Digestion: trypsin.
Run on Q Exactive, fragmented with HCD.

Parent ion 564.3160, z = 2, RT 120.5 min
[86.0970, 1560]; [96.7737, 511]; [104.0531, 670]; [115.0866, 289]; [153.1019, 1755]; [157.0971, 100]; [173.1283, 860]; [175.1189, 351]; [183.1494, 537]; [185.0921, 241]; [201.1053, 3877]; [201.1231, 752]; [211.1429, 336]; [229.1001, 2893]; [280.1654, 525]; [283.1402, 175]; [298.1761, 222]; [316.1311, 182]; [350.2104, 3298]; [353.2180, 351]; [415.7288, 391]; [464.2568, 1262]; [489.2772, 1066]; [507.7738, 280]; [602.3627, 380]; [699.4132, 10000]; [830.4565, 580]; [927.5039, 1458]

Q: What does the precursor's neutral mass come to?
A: Neutral mass: 1126.617 Da; formula: (m/z − 1.00728) × 2.

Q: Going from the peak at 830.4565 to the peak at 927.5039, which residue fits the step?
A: The gap comes to 97.0474. The residue that fits is proline (P), residue mass 97.0528.

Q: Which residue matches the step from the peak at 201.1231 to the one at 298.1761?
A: With a residue mass of 97.0528, proline (P) matches the gap of 97.0530.

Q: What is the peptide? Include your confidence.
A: LSPMPISVQR
Confidence: very strong, 99%

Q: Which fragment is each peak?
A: immonium L/I (86.10) | immonium M (104.05) | SP-CO internal (157.10) | a2 (173.13) | y1 (175.12) | PI-CO internal (183.15) | SP internal (185.09) | PM-CO internal (201.11) | b2 (201.12) | PI internal (211.14) | PM internal (229.10) | b3-H2O (280.17) | b3 (298.18) | SPM internal (316.13) | y6++ (350.21) | y7++ (415.73) | y8++ (464.26) | y4 (489.28) | y9++ (507.77) | y5 (602.36) | y6 (699.41) | y7 (830.46) | y8 (927.50)

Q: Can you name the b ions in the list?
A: b2 and b3.

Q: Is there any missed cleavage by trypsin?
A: None.